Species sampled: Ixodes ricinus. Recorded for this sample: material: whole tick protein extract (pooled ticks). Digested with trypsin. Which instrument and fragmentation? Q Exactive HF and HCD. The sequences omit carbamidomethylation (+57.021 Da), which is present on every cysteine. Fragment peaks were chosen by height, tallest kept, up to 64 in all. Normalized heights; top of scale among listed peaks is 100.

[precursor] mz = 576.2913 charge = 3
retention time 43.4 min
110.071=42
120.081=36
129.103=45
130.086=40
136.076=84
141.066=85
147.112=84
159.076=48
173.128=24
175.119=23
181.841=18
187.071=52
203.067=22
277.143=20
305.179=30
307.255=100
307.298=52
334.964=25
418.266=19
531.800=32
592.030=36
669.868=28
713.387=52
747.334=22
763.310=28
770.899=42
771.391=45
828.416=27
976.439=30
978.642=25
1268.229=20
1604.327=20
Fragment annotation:
y1	147.112
y3	305.179
y4	418.266
y9²⁺	531.800
y11²⁺	669.868
y12²⁺	713.387
y13²⁺	770.899
y14²⁺	828.416
b2	187.071
y1-H2O	129.103
y1-NH3	130.086
a2	159.076
internal DS	203.067
imm(Y)	136.076
Possible peptides:
1) ADDSYLPREVYLSAK, confident, 99%
Calculated monoisotopic mass: 1725.8574 Da
Share of listed intensity explained: 48%
Bond coverage: 8 of 14
Measured neutral mass: 1725.852 Da
Order taken from the database: Y5-L6, P7-Y11, S13-A14